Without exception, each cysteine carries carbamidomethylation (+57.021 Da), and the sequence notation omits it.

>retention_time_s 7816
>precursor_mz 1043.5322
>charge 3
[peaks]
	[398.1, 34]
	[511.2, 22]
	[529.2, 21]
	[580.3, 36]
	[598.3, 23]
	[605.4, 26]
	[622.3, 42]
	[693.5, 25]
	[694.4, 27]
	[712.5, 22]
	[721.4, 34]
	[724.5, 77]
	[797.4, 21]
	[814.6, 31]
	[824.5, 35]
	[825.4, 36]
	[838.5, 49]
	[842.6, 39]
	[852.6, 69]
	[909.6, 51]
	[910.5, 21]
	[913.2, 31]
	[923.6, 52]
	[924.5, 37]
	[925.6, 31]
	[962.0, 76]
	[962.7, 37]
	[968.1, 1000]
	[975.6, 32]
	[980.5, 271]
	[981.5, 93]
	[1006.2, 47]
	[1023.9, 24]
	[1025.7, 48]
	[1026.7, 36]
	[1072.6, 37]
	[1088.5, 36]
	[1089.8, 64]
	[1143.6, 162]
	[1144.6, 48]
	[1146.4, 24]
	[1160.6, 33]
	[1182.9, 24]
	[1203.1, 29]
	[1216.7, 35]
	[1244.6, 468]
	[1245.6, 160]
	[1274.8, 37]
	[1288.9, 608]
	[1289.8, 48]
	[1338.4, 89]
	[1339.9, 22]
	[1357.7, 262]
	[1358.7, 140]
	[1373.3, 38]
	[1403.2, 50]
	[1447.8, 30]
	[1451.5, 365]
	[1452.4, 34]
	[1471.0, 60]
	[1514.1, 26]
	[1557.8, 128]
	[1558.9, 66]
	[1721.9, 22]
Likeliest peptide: INPEVPVDLVIDHSVQVDSYANPEALER(+10)
Conf.: almost certain, 99%
Molecular formula: C131[13C]6H216N32[15N]4O47; Mass error: +1.5 ppm; Intensity explained: 42%; Cleavages seen: 10 of 27; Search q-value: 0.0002; Source protein: Aconitate hydratase A (acnA, P63433); Position in protein: 117-144; Taxon: Staphylococcus aureus; Precursor neutral mass: 3127.575 Da; Stretches of unproven order: I1-N2, P3-E4, P6-D12, H13-V15, Q16-V17, D18-S19, P23-R28
Fragment assignments: 724.5 -> y6 | 838.5 -> y7 | 909.6 -> y8 | 1072.6 -> y9 | 1274.8 -> y11 | 913.2 -> y16 2+ | 1288.9 -> y23 2+ | 1338.4 -> y24 2+ | 1451.5 -> y26 2+ | 968.1 -> y26 3+ | 814.6 -> b15 2+ | 1146.4 -> b21 2+ | 910.5 -> y8 13C

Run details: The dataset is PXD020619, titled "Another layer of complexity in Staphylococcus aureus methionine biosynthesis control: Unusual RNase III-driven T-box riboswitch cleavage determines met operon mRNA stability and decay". The sample was prepared from Staphylococcus aureus subsp. aureus str. Newman. Enzyme: trypsin. Note that fragmentation was by CID. MS2 resolution: low (0.5 m/z tolerance).